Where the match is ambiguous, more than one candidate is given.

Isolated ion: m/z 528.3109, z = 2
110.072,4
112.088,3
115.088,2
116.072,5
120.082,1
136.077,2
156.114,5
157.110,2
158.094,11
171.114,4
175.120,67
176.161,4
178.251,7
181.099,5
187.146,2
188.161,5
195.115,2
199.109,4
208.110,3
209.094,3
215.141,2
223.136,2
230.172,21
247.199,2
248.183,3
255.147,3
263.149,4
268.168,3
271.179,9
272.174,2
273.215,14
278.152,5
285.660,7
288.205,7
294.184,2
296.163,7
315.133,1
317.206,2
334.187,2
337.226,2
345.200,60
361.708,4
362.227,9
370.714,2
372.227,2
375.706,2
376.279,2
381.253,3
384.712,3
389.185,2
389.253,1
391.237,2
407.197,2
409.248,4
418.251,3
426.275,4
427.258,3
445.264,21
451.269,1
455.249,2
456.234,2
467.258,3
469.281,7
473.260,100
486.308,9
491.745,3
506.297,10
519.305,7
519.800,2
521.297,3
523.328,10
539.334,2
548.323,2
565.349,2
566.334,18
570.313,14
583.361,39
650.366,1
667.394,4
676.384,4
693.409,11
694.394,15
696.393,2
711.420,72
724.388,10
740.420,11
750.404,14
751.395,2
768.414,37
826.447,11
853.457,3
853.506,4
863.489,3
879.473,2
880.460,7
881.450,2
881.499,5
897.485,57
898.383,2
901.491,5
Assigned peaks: y1 = 175.120, y2 = 288.205, y3 = 389.253, y4 = 486.308, y5 = 583.361, y6 = 711.420, b1 = 345.200, b2 = 473.260, b3 = 570.313, b5 = 768.414, b6 = 881.499, y1-H2O = 157.110, y1-NH3 = 158.094, y2-NH3 = 271.179, y3-NH3 = 372.227, y4-NH3 = 469.281, y5-H2O = 565.349, y5-NH3 = 566.334, y6-H2O = 693.409, y6-NH3 = 694.394, b2-H2O = 455.249, b2-NH3 = 456.234, b5-H2O = 750.404, b5-NH3 = 751.395, b6-H2O = 863.489, a1 = 317.206, a2 = 445.264, a5 = 740.420, a6 = 853.506, prec-H2O 2+ = 519.305, prec-NH3 2+ = 519.800, PT-CO internal = 171.114, PT-H2O internal = 181.099, TI-CO internal = 187.146, PP internal = 195.115, PT internal = 199.109, TI internal = 215.141, PPT-H2O internal = 278.152, PPT internal = 296.163, PPTI internal = 409.248, immonium R-NH3 = 112.088, cleaved tag = 230.172
Peptide matches:
1. [TMT6plex]-DQPPTIR: very strong, 99%
Molecular formula: C43[13C]4H79N12[15N]O14; Calculated mass: 1054.5974 Da; Matched intensity: 69%; Bond coverage: 6 of 6; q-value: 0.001; Protein: 60 kDa chaperonin (Dhaf_0716, B8FVZ4); Residues: 210-216; Taxon: Desulfitobacterium hafniense; Precursor neutral mass: 1054.607 Da; Residues whose order the peaks leave open: none

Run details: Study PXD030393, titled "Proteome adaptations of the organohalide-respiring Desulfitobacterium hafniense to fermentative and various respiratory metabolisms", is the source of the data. Sample species: Desulfitobacterium hafniense DCB-2. The sample: strain: DCB-2; material: cells; extract: OFF-Gel peptide fraction; fraction: 04. Protease: trypsin. Acquisition: HCD on Orbitrap Fusion Lumos.